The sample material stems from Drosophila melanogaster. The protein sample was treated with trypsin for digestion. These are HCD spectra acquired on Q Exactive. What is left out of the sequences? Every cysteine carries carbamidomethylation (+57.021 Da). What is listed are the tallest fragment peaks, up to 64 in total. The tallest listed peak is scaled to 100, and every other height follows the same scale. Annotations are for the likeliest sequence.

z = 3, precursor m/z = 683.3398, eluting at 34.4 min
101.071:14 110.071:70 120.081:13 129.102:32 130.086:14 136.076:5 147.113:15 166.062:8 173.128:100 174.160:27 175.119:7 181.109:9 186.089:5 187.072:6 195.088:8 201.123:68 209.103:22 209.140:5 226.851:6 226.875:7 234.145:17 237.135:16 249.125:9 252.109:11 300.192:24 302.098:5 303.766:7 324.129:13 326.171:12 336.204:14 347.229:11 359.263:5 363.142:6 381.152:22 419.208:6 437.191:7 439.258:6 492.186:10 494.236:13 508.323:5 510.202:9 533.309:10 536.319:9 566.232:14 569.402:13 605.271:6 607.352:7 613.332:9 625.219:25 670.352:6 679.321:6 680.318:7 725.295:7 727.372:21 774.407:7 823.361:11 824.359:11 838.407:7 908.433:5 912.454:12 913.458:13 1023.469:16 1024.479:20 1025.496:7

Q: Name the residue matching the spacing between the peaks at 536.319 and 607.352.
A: Observed 71.033, residue mass 71.037, matched to alanine (A).

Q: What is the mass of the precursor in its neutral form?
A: The neutral mass is 2046.998 Da, from (m/z − 1.00728) × 3.

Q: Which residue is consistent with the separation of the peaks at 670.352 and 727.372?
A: Peak-to-peak difference 57.020; matches glycine (G), residue mass 57.021.

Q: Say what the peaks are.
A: 101.071 = Q immonium, 110.071 = H immonium, 129.102 = y1-18, 130.086 = y1-17, 147.113 = y1, 173.128 = a2, 181.109 = internal HA-28, 186.089 = internal GQ, 187.072 = internal AD, 195.088 = internal GH, 201.123 = b2, 209.103 = internal HA, 209.140 = internal VH-28, 234.145 = y2, 237.135 = internal VH, 252.109 = internal GGH, 300.192 = b3, 302.098 = internal DAD, 324.129 = internal HAD, 336.204 = internal VVH, 347.229 = y3, 381.152 = internal GGHE, 508.323 = a5, 536.319 = b5, 607.352 = b6, 613.332 = y5, 670.352 = y6, 727.372 = y7, 838.407 = y8-17, 912.454 = y9, 913.458 = y9 M+1, 1023.469 = b10, 1024.479 = b10 M+1

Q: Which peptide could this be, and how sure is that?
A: TVVVHADADDLGQGGHELSK [very strong]

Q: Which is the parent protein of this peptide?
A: Superoxide dismutase [Cu-Zn] (Sod1, P61851), residues 115 to 134.

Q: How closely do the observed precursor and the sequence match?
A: Referenced to the computed m/z of 683.3396, the error is +0.3 ppm.

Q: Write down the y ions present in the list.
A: y1, y2, y3, y5, y6, y7 and y9.

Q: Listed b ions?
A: b2, b3, b5, b6 and b10.